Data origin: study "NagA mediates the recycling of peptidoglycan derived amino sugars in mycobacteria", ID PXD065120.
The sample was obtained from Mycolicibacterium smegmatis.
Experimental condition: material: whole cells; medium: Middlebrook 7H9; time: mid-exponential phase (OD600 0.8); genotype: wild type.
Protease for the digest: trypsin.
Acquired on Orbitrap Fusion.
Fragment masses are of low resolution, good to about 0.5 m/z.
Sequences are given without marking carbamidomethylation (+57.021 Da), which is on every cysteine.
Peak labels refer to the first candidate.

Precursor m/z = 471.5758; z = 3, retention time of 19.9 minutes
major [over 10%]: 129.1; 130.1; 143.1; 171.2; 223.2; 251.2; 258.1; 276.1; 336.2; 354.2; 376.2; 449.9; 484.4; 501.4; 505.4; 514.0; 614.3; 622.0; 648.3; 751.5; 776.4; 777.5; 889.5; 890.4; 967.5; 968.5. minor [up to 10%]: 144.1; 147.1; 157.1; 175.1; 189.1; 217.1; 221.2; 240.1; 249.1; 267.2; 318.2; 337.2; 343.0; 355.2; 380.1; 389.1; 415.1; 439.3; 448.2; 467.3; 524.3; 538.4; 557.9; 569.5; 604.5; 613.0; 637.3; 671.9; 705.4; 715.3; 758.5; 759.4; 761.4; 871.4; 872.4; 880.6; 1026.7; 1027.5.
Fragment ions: a2 = 143.1; y9(2+) = 514.0; y7 = 776.4; y11(2+) = 622.0; b7(2+) = 354.2; y8 = 889.5; b3 = 258.1; b2 = 171.2; y8 isotope = 890.4; y7 isotope = 777.5; y2 = 276.1; y1-H2O = 129.1; y6 = 705.4; y4 = 448.2; y1 = 147.1; b3-H2O = 240.1; y11(3+) = 415.1; y8-H2O = 871.4; y7-NH3 = 759.4; b5 = 524.3; y7-H2O = 758.5; y9 = 1026.7; b6 = 637.3
Suggested sequence: AVSEHLATRGDEK [0.99]
PTMs: none | Formula: C58H97N19O22 | Monoisotopic mass: 1411.7056 Da | Share of listed intensity explained: 59% | Protein: 3-isopropylmalate dehydrogenase (leuB, I7G821) | Location: 314-326 | Order taken from the database: A1-V2, T8-R9, G10-D11